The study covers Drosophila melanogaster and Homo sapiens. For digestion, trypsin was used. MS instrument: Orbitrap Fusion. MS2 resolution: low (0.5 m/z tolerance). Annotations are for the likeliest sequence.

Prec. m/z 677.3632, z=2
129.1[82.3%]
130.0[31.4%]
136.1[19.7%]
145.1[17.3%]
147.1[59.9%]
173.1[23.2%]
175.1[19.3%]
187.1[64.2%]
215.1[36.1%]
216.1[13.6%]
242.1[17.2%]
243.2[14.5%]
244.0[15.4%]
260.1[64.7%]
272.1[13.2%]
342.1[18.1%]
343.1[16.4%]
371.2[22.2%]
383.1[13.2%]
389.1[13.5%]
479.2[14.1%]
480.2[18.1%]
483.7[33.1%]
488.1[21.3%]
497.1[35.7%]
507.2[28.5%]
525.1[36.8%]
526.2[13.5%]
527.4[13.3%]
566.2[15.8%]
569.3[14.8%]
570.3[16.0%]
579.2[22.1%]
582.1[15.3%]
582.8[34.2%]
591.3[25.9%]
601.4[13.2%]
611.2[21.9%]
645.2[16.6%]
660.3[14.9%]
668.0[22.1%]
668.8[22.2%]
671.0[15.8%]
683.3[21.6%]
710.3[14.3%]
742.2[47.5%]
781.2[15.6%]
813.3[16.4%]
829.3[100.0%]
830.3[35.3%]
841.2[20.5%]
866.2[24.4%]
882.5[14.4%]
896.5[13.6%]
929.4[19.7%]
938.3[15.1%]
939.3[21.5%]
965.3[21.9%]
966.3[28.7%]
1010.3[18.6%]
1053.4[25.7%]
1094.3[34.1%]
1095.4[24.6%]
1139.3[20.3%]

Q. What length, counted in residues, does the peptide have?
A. Peptide length = 12 residues.

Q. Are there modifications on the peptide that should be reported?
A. Nope.

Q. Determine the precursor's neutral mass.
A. Subtract 1.00728 from the m/z and multiply the result by 2: 1352.712 Da.

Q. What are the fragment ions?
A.
a(2)+	145.1
y(1)+	147.1
b(2)+	173.1
y(2)-H2O+	242.1
y(2)+	260.1
y(3)+	389.1
y(8)++	483.7
y(4)+	488.1
a(5)+	497.1
b(5)-H2O+	507.2
b(5)+	525.1
b(5)+ isotope	526.2
y(10)++	591.3
y(5)+	601.4
y(7)+	829.3
y(7)+ isotope	830.3
b(8)+	866.2
b(9)+	965.3
y(8)+	966.3
y(9)+	1053.4
b(10)+	1094.3
b(10)+ isotope	1095.4

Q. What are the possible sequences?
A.
1) TAQSHPMLVELK | 99%

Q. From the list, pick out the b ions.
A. b2, b5, b8, b9 and b10.

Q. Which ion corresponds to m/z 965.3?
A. m/z 965.3 is labelled b(9)+, which refers to the first 9 residues (TAQSHPMLV), charge 1+.

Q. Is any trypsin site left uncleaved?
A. No site was missed.

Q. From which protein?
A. U6 snRNA-associated Sm-like protein LSm4 (LSM4, Q8IGS9, Drosophila melanogaster), residues 9 to 20 (not unique: other genes encoding it, 1).